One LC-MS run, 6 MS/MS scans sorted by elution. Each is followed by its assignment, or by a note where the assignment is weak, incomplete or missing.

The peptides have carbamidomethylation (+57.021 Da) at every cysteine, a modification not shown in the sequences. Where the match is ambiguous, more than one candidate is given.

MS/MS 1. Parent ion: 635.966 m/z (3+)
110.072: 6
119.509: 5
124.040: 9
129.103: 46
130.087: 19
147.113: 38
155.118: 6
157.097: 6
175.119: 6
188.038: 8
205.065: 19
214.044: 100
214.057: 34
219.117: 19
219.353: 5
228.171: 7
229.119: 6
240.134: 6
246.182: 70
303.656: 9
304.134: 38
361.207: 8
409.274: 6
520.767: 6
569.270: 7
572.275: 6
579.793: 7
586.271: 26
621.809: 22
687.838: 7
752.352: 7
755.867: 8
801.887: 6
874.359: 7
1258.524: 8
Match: VGM(+15.99)VETN(+0.98)SQDRPVDDVK
Probability correct: 0.95
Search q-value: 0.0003; Protein's organism: Homo sapiens
Identified fragments: 129.10 -> a2; 130.09 -> y1-NH3; 147.11 -> y1; 157.10 -> b2; 205.07 -> int. GM(+15.99); 228.17 -> y2-H2O; 229.12 -> int. VE; 240.13 -> b3-CH4SO; 246.18 -> y2; 304.13 -> b3; 361.21 -> y3; 579.79 -> y10(2+); 752.35 -> y13(2+); 801.89 -> y14(2+)

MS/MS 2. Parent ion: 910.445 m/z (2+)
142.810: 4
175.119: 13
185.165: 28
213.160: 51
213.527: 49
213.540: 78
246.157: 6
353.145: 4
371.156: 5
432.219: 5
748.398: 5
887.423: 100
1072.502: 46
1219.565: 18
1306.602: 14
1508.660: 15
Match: VLVDSSFGQPT(+27.99)TQGEAR
Probability correct: 0.45
Close rivals: VLVDSSFGQPTT(+27.99)QGEAR, 0.45
Positional isomers that this scan does not fully resolve.
Protein's organism: Homo sapiens
Identified fragments under the best match: 175.12 -> y1; 185.17 -> a2; 213.16 -> b2; 246.16 -> y2; 432.22 -> y4; 887.42 -> y8; 1072.50 -> y10; 1219.57 -> y11; 1306.60 -> y12; 1508.66 -> y14

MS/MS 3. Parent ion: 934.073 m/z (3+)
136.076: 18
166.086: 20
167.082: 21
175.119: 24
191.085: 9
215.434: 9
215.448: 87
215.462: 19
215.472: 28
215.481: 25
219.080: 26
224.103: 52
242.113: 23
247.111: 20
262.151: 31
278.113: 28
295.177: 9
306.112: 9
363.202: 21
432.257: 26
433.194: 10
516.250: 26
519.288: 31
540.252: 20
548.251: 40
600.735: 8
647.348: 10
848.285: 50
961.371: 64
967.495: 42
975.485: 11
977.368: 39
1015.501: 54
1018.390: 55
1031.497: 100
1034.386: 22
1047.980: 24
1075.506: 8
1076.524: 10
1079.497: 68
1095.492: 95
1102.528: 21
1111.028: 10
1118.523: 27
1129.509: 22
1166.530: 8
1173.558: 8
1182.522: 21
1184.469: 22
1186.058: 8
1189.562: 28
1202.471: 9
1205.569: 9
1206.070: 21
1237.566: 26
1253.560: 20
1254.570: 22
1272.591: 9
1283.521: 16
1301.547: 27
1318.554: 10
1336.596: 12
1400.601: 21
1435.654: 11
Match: SMDHFDDIGPSVVM(+15.99)ASPGMM(+31.99)QSGLSR
Probability correct: 0.50
Close rivals: SMDHFDDIGPSVVM(+15.99)ASPGM(+31.99)MQSGLSR, 0.40
Positional isomers that this scan does not fully resolve.
Identified fragments under the best match: 175.12 -> y1; 191.09 -> a2; 219.08 -> b2; 224.10 -> int. GPS-H2O; 242.11 -> int. GPS; 262.15 -> y2; 306.11 -> a3; 432.26 -> y4; 519.29 -> y5; 548.25 -> y10(2+); 647.35 -> y6; 848.29 -> b7; 961.37 -> b8; 1018.39 -> b9; 1095.49 -> y10; 1182.52 -> y11; 1184.47 -> b11-H2O; 1202.47 -> b11; 1253.56 -> y12; 1254.57 -> y12 M+1; 1301.55 -> b12; 1336.60 -> y13-CH4SO; 1400.60 -> precursor(2+)

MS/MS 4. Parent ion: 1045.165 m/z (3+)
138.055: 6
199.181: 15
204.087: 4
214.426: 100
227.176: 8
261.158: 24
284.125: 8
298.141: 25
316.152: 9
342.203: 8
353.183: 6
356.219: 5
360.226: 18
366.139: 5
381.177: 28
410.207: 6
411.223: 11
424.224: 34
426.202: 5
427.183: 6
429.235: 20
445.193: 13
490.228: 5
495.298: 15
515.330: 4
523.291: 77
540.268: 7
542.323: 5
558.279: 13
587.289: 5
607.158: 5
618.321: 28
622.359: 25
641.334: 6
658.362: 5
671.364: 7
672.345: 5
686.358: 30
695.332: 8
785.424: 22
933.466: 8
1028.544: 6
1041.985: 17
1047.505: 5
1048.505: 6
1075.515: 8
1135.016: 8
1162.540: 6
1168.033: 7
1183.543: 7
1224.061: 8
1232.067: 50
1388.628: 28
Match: LLDSLEPPGEPGPS(+27.99)TNIPENDTVDGREEK
Probability correct: 0.25
Close rivals: LLDSLEPPGEPGPST(+27.99)NIPENDTVDGREEK, 0.10
Positional isomers that this scan does not fully resolve.
Identified fragments under the best match: 199.18 -> a2; 227.18 -> b2; 284.13 -> int. PGE; 298.14 -> int. LDS-H2O; 316.15 -> int. LDS; 342.20 -> b3; 381.18 -> int. EPPG; 411.22 -> b4-H2O; 429.24 -> b4; 445.19 -> int. DSLE; 542.32 -> b5; 618.32 -> y5; 671.36 -> b6; 933.47 -> y8; 1041.99 -> y19(2+); 1135.02 -> y21(2+); 1162.54 -> y10; 1183.54 -> y22(2+); 1232.07 -> y23(2+); 1388.63 -> y12

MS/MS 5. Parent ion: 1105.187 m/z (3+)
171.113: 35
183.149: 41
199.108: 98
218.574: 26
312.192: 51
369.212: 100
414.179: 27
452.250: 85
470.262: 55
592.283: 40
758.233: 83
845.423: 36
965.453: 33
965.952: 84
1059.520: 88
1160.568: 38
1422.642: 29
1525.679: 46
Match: TPIGTPAMNMATPTPGHIMSM(+15.99)TPEQLQAW(+31.99)R
Probability correct: 0.20
Close rivals: TPIGTPAMNMATPTPGHIM(+15.99)SMTPEQLQAW(+31.99)R, 0.10; TPLGTPAMNMATPTPGHLM(+15.99)SMTPEQLQAW(+31.99)R, 0.10
Identified fragments under the best match: 171.11 -> a2; 199.11 -> b2; 312.19 -> b3; 369.21 -> b4; 414.18 -> int. PAMN; 452.25 -> b5-H2O; 470.26 -> b5; 592.28 -> y4; 965.45 -> y16(2+); 1059.52 -> y8; 1160.57 -> y9; 1422.64 -> y25(2+); 1525.68 -> y12

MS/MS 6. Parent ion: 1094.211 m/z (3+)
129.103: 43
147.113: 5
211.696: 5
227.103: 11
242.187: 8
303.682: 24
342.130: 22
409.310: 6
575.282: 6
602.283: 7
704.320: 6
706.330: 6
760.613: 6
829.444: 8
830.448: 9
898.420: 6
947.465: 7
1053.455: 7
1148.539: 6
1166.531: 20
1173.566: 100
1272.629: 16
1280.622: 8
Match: IKW(+31.99)DEYGEIIKPEDFLVPELQATEEEK
Probability correct: 0.40
Identified fragments: 129.10 -> y1-H2O; 147.11 -> y1; 227.10 -> int. PE; 242.19 -> b2; 342.13 -> int. PED; 575.28 -> b4; 602.28 -> int. PEDFL; 704.32 -> b5; 706.33 -> y6; 947.47 -> y8; 1053.46 -> b8; 1148.54 -> b9-H2O; 1166.53 -> b9; 1173.57 -> y10; 1272.63 -> y11; 1280.62 -> y22-NH3(2+)

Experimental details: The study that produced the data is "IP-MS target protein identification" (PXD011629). Sample details: material: SDS-PAGE gel band of immunoprecipitate; treatment: immunoprecipitation with monoclonal antibody; extract: antibody pull-down, in-gel digest. The digest was prepared with trypsin. Fragment ions were generated by HCD.